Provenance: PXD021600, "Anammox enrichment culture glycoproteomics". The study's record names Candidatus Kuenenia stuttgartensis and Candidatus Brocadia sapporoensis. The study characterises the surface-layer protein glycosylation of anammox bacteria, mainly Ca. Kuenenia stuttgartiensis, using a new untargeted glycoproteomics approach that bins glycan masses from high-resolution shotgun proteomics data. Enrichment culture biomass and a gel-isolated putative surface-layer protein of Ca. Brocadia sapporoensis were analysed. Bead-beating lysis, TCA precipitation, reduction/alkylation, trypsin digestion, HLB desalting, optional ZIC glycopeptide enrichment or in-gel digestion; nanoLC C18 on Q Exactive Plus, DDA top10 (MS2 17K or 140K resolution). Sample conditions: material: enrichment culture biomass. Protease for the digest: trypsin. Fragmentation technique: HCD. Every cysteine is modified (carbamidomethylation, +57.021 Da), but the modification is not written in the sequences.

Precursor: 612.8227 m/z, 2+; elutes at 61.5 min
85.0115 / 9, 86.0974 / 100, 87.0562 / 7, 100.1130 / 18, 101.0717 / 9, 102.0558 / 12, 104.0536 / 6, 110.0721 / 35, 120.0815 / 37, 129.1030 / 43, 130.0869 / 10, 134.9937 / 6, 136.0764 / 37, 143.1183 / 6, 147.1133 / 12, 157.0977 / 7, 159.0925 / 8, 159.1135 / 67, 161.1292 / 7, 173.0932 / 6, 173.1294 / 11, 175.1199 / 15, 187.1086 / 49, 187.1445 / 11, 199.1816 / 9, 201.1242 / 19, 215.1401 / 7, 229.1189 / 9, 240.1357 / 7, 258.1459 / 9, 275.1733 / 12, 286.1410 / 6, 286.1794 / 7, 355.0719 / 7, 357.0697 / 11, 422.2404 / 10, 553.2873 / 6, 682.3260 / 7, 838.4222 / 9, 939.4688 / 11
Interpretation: not identified
Precursor neutral mass: 1223.631 Da